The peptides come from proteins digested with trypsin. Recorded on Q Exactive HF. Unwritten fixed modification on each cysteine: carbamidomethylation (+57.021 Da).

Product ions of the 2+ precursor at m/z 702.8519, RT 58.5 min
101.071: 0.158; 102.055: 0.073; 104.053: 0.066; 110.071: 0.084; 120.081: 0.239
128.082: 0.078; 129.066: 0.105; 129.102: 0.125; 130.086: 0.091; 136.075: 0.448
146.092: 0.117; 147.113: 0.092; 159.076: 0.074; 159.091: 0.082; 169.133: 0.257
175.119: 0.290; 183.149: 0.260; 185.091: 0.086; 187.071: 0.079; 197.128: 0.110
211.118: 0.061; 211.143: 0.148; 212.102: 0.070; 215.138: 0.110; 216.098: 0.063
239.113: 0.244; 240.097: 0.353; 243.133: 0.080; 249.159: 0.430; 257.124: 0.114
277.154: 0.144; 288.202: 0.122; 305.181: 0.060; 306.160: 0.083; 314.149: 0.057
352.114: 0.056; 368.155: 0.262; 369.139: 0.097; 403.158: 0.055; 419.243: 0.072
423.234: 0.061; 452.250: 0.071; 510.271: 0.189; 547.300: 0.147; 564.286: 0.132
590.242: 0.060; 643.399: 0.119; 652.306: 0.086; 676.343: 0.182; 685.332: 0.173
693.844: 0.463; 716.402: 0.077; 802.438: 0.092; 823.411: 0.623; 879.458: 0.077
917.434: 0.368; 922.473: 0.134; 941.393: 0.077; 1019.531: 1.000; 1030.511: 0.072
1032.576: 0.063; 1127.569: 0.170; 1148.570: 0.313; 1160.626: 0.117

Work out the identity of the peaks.
101.071 a1
102.055 immonium E
104.053 immonium M
120.081 immonium F
169.133 int(PV-CO)
175.119 y1
197.128 int(PV)
239.113 b2-H2O
240.097 b2-NH3
257.124 b2
306.160 y2
368.155 b3-H2O
369.139 b3-NH3
419.243 y3
510.271 y8++
547.300 y4
676.343 y5
693.844 prec-H2O++
823.411 y6
922.473 y7
1019.531 y8
1148.570 y9

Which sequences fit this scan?
QQEPVFEQLMR
Assignment confidence: confident, 99%
Close rivals: none found

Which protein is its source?
Nesprin-1-like (LOC116308019, A0A6P8J3K3, Actinia tenebrosa), residues 10041 to 10051.

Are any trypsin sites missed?
Missed cleavages: none.

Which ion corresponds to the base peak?
The peak at m/z 1019.531 is the ion y8, which here means the last 8 residues (PVFEQLMR), charge 1+.

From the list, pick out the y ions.
y1, y2, y3, y4, y5, y6, y7, y8 and y9.